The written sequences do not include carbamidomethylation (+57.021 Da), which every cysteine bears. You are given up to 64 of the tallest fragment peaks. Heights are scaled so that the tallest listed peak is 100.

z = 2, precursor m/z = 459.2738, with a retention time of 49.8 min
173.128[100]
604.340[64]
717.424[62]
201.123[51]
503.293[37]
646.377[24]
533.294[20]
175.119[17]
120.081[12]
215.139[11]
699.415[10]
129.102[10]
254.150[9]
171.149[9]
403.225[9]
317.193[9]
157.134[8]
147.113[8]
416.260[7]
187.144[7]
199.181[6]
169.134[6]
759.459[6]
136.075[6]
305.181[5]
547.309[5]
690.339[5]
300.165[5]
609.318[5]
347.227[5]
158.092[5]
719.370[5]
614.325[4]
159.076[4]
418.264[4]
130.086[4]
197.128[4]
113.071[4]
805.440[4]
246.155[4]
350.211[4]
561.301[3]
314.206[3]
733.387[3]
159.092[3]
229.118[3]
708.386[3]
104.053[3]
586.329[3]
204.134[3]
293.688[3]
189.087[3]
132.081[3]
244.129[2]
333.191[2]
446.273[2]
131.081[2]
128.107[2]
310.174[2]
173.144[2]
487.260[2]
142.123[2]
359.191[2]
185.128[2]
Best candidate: SLLTSVAAR
Chance of being right: 0.99
Other possibilities: none
Modified residues: none; Molecular formula: C39H72N12O13; Mass error: -1.2 ppm; Backbone bonds with an ion: 7 of 8; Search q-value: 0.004; Source protein: Isoleucine--tRNA ligase, mitochondrial (IARS2, Q9NSE4); Residues: 635-643; Precursor neutral mass: 916.533 Da; Termini: one end was not made by the enzyme
Annotated peaks: 158.092 y1-NH3, 173.128 a2, 175.119 y1, 187.144 internal LT-CO, 189.087 internal TS, 197.128 internal LT-H2O, 201.123 b2, 215.139 internal LT, 246.155 y2, 300.165 y3-NH3, 314.206 b3, 317.193 y3, 350.211 y7-H2O^2, 359.191 internal TSVA, 416.260 y4, 503.293 y5, 586.329 y6-H2O, 604.340 y6, 699.415 y7-H2O, 717.424 y7

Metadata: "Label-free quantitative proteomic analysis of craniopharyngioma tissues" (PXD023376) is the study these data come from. The sample was prepared from Homo sapiens. Label-free proteomic comparison of the two craniopharyngioma subtypes, adamantinomatous (ACP) and papillary (PCP), using frozen tumor tissue. Six ACP and six PCP tumors were each analysed by single-run LC-MS/MS to find subtype-associated protein changes. Protein cleavage by trypsin. MS2 spectra: HCD, acquired on Q Exactive Plus.